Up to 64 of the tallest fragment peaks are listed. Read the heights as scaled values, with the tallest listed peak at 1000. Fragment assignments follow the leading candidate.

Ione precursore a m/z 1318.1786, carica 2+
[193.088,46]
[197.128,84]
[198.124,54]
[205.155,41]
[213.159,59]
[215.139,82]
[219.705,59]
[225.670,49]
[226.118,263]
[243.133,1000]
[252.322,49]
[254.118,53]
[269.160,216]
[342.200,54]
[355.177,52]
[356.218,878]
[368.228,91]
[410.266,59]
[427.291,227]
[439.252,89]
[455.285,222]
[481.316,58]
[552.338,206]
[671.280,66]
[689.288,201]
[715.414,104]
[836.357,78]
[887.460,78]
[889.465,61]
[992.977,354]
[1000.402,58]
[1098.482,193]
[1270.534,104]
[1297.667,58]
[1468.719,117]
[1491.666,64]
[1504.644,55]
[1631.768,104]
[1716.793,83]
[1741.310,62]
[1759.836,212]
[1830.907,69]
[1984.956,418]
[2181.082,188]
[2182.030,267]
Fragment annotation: y2 +LH at 269.160, y3 +V at 368.228, y4 +L at 481.316, y6 +AY at 715.414, y8 +GD at 887.460, y13 at 1468.719, y14 +Y at 1631.768, y16 +GA at 1759.836, y18 +PQ at 1984.956, y18²⁺ at 992.977, y20 +PV at 2181.082, b2 +LE at 243.133, b3 +L at 356.218, b4 +V at 455.285, b5 +P at 552.338, a2 at 215.139, a4 at 427.291, int VP at 197.128, int PQ-CO at 198.124, int LV at 213.159, int PQ at 226.118, int ELV at 342.200, int ELVP at 439.252
Top candidate: LELVPVPQGAYGDFYVGDAYLVLH (99%)
PTMs: none | Protein: Scinderin (Scin, Q60604) | Organism: Mus musculus | Measured neutral mass: 2634.343 Da | Specificity: one end was not made by the enzyme | Residues the ladder does not order: L1-E2, P7-Q8, G9-A10, G12-V16, G17-D18, A19-Y20, L23-H24

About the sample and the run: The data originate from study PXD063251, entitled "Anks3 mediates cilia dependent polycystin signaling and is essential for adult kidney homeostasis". The specimen is from Mus musculus. Anti-Anks3 immunoprecipitation with Protein G magnetic beads; SDS-PAGE, 75 kDa band excised, in-gel reduction, alkylation and trypsin digestion; nanoACQUITY C18 nanoLC, Orbitrap HCD MS/MS, label-free quantitation, triplicate injections. Conditions of this sample: strain: Pkd1 flox/flox; Pax8rtTA; TetOCre; material: primary kidney cell culture; extract: anti-Anks3 immunoprecipitate, 75 kDa gel band. Digested with trypsin. Instrument used: Q Exactive Plus.